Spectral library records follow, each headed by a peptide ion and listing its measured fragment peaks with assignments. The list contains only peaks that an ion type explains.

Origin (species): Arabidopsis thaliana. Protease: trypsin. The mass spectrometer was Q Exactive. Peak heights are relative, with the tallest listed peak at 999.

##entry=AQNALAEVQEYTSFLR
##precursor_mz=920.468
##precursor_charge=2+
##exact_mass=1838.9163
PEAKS
Masse 498.267, Int. 33 b5
Masse 522.306, Int. 34 y4
Masse 552.276, Int. 17 b6-NH3
Masse 569.302, Int. 18 b6
Masse 623.349, Int. 38 y5
Masse 681.321, Int. 11 b7-NH3
Masse 698.349, Int. 13 b7
Masse 786.418, Int. 77 y6
Masse 915.461, Int. 88 y7
Masse 1025.505, Int. 29 y8-H2O
Masse 1043.518, Int. 303 y8
Masse 1142.588, Int. 324 y9
Masse 1253.622, Int. 47 y10-H2O
Masse 1271.630, Int. 530 y10
Masse 1324.657, Int. 43 y11-H2O
Masse 1342.668, Int. 999 y11
Masse 1455.754, Int. 542 y12
Masse 1526.799, Int. 164 y13
Masse 1640.838, Int. 249 y14
ID confidence: 99%

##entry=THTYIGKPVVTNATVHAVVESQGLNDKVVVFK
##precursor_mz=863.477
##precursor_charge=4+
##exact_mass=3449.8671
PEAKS
Masse 340.156, Int. 184 b3
Masse 492.320, Int. 121 y4
Masse 503.227, Int. 269 b4
Masse 597.661, Int. 83 b17+++
Masse 616.311, Int. 171 b5
Masse 623.679, Int. 209 y17+++
Masse 667.378, Int. 88 y12++
Masse 682.869, Int. 91 b13-H2O++
Masse 733.899, Int. 83 b14-NH3++
Masse 822.453, Int. 549 y15-NH3++
Masse 858.972, Int. 965 prec-H2O++++
Masse 860.453, Int. 189 b16++
Masse 935.008, Int. 476 y17++
Masse 945.516, Int. 222 b18++
Masse 948.557, Int. 137 y8
Masse 1037.919, Int. 253 y29+++
Masse 1070.582, Int. 233 y20++
Masse 1071.597, Int. 692 y30+++
Masse 1118.668, Int. 304 y10
Masse 1178.136, Int. 632 y22++
Masse 1227.679, Int. 184 y23++
Masse 1325.733, Int. 999 y25++
Masse 1333.743, Int. 221 y12
Masse 1561.861, Int. 251 y14
ID confidence: 99%

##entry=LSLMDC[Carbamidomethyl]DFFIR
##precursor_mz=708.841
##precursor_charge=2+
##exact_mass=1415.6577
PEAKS
Masse 582.337, Int. 149 y4
Masse 857.393, Int. 376 y6
Masse 972.425, Int. 999 y7
Masse 1103.463, Int. 774 y8
Masse 1216.542, Int. 199 y9
Masse 1303.573, Int. 297 y10
ID confidence: 99%